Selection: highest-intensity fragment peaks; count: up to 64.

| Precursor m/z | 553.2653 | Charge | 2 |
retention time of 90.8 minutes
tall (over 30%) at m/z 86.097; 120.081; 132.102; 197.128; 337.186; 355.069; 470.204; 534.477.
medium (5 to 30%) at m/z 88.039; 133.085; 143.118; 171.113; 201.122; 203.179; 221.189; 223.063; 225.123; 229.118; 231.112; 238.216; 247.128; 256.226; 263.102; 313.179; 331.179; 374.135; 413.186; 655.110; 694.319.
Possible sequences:
#1 (pyro)-QIGMGLEFDL [0.99]
Modified residues: cyclisation to pyroglutamate on the N-terminus | Monoisotopic mass: 1104.5161 Da | Share of listed intensity explained: 59% | Bond coverage: 5 of 9 | From protein: Voltage-dependent anion-selective channel protein 2 (DPMN_181893, A0A9D4DEK2) | Location: 271-280 | Precursor neutral mass: 1104.516 Da | Stretches of unproven order: Q1-I2, G3-M4, L6-F8
Ions assigned: 132.102 y1, 247.128 y2, 225.123 b2, 413.186 b4, 470.204 b5, 229.118 y2-H2O, 694.319 b7-H2O, 197.128 a2, 143.118 internal-IG-CO, 171.113 internal-IG, 263.102 internal-FD, 86.097 imm L/I, 88.039 imm D, 120.081 imm F

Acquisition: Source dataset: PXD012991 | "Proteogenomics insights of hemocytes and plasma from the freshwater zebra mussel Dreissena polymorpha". This sample is of Dreissena polymorpha origin. The protease here was trypsin. What were the spectra measured on? Q Exactive.